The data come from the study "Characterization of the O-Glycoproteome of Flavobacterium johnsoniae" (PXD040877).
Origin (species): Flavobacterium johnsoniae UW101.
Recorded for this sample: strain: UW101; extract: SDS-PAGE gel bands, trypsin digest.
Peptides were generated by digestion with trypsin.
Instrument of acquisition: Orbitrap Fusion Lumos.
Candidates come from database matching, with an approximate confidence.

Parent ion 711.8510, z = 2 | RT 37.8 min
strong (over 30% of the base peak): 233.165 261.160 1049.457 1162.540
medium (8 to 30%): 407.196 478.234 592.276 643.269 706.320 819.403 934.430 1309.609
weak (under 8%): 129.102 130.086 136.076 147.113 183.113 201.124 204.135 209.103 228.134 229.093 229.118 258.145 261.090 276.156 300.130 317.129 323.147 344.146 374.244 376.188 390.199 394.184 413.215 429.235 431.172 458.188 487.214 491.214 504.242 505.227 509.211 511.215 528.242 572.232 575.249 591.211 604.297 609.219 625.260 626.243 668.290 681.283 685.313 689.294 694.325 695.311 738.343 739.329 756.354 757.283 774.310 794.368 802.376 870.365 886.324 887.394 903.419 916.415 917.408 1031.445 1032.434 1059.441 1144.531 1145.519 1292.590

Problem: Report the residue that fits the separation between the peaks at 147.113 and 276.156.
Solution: The two peaks differ by 129.043; this matches glutamate (E), residue mass 129.043.

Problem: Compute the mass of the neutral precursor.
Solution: 1421.687 Da, the result of (m/z minus 1.00728) times 2.

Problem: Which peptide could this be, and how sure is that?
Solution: IFIDDLNNAMEK (99%)

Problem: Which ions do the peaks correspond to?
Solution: 129.102: y1-H2O, 130.086: y1-NH3, 147.113: y1, 201.124: internal ID-CO, 228.134: internal LN, 229.093: internal NN, 229.118: internal ID, 233.165: a2, 258.145: y2-H2O, 261.090: internal ME, 261.160: b2, 276.156: y2, 300.130: internal NNA, 317.129: internal NAM, 344.146: internal IDD, 374.244: b3, 376.188: internal FID, 407.196: y3, 413.215: internal LNNA, 431.172: internal NNAM, 458.188: internal DDLN, 478.234: y4, 491.214: internal FIDD, 575.249: y5-NH3, 592.276: y5, 604.297: b5, 689.294: y6-NH3, 706.320: y6, 802.376: y7-NH3, 819.403: y7, 916.415: y8-H2O, 917.408: y8-NH3, 934.430: y8, 1031.445: y9-H2O, 1032.434: y9-NH3, 1049.457: y9, 1144.531: y10-H2O, 1145.519: y10-NH3, 1162.540: y10, 1292.590: y11-NH3, 1309.609: y11

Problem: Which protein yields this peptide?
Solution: Peptidase E (Fjoh_1772, A5FJ09), residues 47 to 58.

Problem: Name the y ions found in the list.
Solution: y1, y2, y3, y4, y5, y6, y7, y8, y9, y10 and y11.

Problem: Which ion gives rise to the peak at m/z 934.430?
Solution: It is y8 at m/z 934.430: the last 8 residues (DLNNAMEK), charge 1+.

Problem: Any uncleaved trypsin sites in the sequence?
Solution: It has none.